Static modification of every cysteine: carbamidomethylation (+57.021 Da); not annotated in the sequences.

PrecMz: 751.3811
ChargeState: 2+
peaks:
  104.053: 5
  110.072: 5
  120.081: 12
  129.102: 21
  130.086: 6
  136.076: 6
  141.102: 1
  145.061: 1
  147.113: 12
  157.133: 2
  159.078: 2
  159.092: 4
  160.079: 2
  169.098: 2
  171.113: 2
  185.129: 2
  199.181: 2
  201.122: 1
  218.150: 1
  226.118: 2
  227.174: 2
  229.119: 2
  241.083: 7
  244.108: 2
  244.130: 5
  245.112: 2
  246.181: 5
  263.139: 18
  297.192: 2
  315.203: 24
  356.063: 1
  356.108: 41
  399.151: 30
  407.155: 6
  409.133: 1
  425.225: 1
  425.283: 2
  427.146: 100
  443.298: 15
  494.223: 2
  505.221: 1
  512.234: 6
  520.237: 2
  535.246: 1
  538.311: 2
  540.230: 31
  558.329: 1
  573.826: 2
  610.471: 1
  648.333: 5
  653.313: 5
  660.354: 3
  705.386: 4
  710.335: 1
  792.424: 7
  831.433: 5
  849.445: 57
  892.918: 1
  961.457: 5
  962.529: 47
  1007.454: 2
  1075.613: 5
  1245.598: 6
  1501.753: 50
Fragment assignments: 147.113: y1 +K, 218.150: y2 +A, 315.203: y3 +P, 443.298: y4 +K, 558.329: y5 +D, 705.386: y6 +F, 792.424: y7 +S, 849.445: y8 +G, 425.225: y8^2, 962.529: y9 +L, 1075.613: y10 +L, 538.311: y10^2, 573.826: y11^2 +A, 241.083: b2 +[Gln->pyro-Glu]-QE, 356.108: b3 +D, 427.146: b4 +A, 540.230: b5 +L, 653.313: b6 +L, 710.335: b7 +G, 129.102: y1-H2O, 130.086: y1-NH3, 201.122: y2-NH3, 297.192: y3-H2O, 831.433: y8-H2O, 409.133: b4-H2O, 399.151: a4, 512.234: a5, 1501.753: prec, 141.102: int PA-CO, 145.061: int GS, 157.133: int AL-CO, 169.098: int PA, 171.113: int LG, 185.129: int AL, 199.181: int LL-CO, 227.174: int LL, 244.130: int DK, 407.155: int GSFD, 120.081: immonium F
Leading candidate: [Gln->pyro-Glu]-QEDALLGSFDKPAK
P(correct): 99%
Modified residues: cyclisation to pyroglutamate on the N-terminus
Formula: C67H104N16O23
Precursor error: +1.1 ppm
Backbone bonds with an ion: 12 of 13
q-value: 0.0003
Observed mass: 1500.748 Da

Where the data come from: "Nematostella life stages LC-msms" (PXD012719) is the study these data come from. Species of origin: Nematostella vectensis. The peptides result from digestion with trypsin. Recorded on Q Exactive. The software merged each recognised isotope cluster into one peak at charge 1.